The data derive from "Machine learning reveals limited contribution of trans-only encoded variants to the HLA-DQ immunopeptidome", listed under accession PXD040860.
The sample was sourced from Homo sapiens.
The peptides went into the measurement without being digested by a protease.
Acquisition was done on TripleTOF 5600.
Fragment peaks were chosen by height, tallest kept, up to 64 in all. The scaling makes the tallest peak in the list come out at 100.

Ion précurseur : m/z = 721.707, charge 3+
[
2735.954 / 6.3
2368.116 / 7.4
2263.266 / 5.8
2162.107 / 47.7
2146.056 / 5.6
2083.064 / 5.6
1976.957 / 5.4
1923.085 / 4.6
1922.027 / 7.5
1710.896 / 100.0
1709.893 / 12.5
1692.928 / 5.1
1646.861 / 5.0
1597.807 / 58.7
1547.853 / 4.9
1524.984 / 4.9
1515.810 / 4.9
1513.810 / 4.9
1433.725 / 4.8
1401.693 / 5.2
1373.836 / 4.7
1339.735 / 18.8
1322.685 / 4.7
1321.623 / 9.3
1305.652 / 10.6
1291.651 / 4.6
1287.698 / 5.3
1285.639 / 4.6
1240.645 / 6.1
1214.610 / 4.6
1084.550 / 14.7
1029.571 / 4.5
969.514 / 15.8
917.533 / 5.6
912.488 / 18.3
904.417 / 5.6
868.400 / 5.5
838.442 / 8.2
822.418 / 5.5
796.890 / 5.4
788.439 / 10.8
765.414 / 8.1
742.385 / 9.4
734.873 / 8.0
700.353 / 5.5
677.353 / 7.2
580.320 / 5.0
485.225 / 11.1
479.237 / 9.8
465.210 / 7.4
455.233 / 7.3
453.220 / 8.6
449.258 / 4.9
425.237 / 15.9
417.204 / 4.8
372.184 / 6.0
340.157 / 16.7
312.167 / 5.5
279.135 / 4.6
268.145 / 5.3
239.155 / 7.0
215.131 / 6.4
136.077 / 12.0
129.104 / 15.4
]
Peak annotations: {"969.514": "y7", "1084.550": "y8", "1240.645": "y9", "1339.735": "y10", "734.873": "y11++", "1597.807": "y12", "1710.896": "y13", "912.488": "y14++", "340.157": "b3", "1322.685": "y10-NH3", "677.353": "b6-H2O", "136.077": "imm Y"}
Putative IDs:
1. [Gln->pyro-Glu]-QEVILEEVRDFQLRDKY	99%
PTMs: cyclisation to pyroglutamate on the N-terminus
Molecular formula: C97H151N25O31
From protein: Sortilin-related receptor (SORL1, Q92673)
Organism: Homo sapiens
Measured neutral mass: 2162.099 Da
Residues whose order the peaks leave open: Q1-V3, F11-Y17